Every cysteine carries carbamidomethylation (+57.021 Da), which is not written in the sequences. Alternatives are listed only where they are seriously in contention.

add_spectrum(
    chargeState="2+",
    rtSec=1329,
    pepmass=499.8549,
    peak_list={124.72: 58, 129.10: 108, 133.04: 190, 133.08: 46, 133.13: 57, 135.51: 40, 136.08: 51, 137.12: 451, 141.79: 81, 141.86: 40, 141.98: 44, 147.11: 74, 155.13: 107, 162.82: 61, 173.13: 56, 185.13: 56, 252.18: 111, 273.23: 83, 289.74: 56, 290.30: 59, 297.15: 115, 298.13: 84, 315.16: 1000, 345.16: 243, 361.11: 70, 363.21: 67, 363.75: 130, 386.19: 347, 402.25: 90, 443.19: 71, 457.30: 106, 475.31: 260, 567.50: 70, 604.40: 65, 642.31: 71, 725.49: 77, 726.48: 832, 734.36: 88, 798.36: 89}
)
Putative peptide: K(+8.01)K(+8.01)PLK(+8.01)QPK(+8.01)
Estimated confidence: unlikely, 30%
Other candidates: something else (likely, 70%)
Neutral mass: 997.695 Da
Identified fragments: {"137.12": "y1-18", "155.13": "y1", "252.18": "y2", "273.23": "b2", "363.21": "y3-17", "363.75": "y6(2+)", "475.31": "internal PLK(+8.01)Q", "726.48": "y6"}

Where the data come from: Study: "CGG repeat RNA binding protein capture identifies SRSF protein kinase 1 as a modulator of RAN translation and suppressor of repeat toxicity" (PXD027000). Sample species: Homo sapiens. Recorded for this sample: strain: HEK293T; material: cells; extract: FLAG pull-down of PP7-tagged RNA. The protease here was trypsin. Run on Orbitrap Fusion, fragmented with HCD.